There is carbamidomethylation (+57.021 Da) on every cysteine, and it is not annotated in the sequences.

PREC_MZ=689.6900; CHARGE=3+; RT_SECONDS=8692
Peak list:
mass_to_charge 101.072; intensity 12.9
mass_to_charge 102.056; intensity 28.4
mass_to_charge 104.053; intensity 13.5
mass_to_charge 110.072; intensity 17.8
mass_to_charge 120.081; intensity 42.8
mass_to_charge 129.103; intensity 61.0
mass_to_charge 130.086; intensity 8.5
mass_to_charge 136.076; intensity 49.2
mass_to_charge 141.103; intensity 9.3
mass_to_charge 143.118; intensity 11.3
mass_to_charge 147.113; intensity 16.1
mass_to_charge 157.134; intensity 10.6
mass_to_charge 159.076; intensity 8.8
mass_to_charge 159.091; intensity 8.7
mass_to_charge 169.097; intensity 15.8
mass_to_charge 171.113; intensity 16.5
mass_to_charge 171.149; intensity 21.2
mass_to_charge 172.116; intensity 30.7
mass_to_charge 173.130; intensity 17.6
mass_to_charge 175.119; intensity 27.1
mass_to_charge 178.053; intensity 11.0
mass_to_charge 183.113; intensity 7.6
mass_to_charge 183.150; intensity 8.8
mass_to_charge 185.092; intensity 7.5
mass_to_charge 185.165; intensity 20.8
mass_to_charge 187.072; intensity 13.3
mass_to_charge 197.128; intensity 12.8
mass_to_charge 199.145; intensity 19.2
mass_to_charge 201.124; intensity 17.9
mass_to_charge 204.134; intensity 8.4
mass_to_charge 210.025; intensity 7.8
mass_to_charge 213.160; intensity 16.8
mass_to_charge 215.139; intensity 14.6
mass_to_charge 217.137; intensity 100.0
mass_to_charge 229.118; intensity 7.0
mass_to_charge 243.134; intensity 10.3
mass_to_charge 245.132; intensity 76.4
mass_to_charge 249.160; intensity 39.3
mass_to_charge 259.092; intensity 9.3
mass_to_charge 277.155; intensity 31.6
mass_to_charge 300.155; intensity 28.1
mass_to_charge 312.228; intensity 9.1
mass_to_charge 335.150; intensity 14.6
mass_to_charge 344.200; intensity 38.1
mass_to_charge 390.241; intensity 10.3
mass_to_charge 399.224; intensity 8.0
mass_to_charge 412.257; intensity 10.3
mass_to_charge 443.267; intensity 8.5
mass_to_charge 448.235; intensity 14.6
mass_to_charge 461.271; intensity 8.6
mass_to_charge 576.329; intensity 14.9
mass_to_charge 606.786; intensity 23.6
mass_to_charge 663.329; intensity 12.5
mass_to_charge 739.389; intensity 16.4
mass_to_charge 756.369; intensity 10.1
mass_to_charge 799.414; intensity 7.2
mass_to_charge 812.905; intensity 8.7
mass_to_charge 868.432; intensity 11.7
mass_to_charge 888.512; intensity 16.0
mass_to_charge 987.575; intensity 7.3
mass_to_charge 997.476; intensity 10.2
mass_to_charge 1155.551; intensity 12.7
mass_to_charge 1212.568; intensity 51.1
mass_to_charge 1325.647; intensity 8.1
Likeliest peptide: MIVVLGEIGGTEEYKICR 0.99
Modifications: only the fixed ones | Chemical formula: C90H151N23O28S2 | Theoretical neutral mass: 2066.0540 Da | Share of listed intensity explained: 62% | Residues the ladder does not order: M1-I2, G6-E7, G10-T11
Fragment ions:
217.137 → a(2)+
245.132 → b(2)+
1212.568 → y(10)+
136.076 → imm(Y)
344.200 → b(3)+
102.056 → imm(E)
300.155 → int. LGE
175.119 → y(1)+
606.786 → y(10)++
171.149 → int. VV-CO
185.165 → int. IV-CO
199.145 → int. VV
213.160 → int. IV
171.113 → int. LG
739.389 → y(5)+
576.329 → y(4)+
448.235 → y(3)+
215.139 → int. EI-CO
335.150 → y(2)+
104.053 → imm(M)
187.072 → int. GE
1155.551 → y(9)+
663.329 → y(11)++
868.432 → y(6)+
143.118 → int. LG-CO
243.134 → int. EI
997.476 → y(7)+
756.369 → y(13)++
259.092 → int. EE
312.228 → int. IVV
159.076 → int. GT
812.905 → y(14)++
443.267 → b(4)+
1325.647 → y(11)+
399.224 → int. VLGE

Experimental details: Source species: Homo sapiens. Sample conditions: material: peripheral blood mononuclear cells; treatment: inflammatory stimulation; extract: cytoplasmic protein fraction; method: Q Exactive, shotgun LC-MS/MS. The peptides result from digestion with trypsin. Dissociation method: HCD.